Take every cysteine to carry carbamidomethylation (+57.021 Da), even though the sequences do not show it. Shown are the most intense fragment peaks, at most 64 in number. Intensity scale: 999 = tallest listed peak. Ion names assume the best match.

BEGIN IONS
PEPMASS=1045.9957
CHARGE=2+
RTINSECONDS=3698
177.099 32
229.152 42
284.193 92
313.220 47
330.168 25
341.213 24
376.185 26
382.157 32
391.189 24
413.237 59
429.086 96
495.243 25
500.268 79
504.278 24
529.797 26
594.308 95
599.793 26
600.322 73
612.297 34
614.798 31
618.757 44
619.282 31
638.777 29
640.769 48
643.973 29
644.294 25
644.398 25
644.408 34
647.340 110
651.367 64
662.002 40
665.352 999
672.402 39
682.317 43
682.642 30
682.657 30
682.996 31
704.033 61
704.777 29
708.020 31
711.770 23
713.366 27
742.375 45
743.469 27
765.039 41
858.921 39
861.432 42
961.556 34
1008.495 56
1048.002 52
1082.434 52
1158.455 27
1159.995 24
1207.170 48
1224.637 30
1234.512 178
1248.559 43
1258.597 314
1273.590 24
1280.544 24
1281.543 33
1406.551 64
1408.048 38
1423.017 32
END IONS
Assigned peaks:
| m/z | ion |
|---|---|
| 1280.544 | y11 |
| 640.769 | y11++ |
| 284.193 | b3 |
| 1281.543 | y11 M+1 |
Peptide call: LGIADLVEPETDDQGNYNK (60%)

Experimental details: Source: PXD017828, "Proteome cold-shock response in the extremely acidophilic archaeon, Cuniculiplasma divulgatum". The sample analysed here came from Cuniculiplasma divulgatum. Experimental condition: strain: S5 (JCM 30642T); material: cells; medium: modified DSMZ medium 88. The digest was prepared with trypsin.